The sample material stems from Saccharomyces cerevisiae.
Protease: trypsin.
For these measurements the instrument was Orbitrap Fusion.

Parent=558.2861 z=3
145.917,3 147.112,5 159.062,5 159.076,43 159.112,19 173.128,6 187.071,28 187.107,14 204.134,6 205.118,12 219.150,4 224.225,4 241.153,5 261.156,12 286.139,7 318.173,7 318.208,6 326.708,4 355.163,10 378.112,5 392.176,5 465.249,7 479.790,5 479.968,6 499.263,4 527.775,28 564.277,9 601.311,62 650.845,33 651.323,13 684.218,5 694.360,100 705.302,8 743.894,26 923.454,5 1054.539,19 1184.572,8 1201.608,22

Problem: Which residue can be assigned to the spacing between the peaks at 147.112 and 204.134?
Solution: The gap comes to 57.022. The residue that fits is glycine (G), residue mass 57.021.

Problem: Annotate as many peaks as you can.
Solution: y1 (147.11); a2 (159.08); b2 (187.07); y2-NH3 (187.11); y2 (204.13); y3 (261.16); b3 (286.14); y4 (318.17); b4-H2O (355.16); y5 (465.25); y9^2 (499.26); y10^2 (527.78); y11^2 (601.31); y12^2 (650.85); y7 (694.36); y14^2 (743.89); y10 (1054.54); y11-NH3 (1184.57); y11 (1201.61)

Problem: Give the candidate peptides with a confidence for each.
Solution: DAVSVFGFRTQFGGGK (0.99)

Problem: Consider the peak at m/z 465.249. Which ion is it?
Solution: m/z 465.249: y5, the last 5 residues (FGGGK), charge 1+.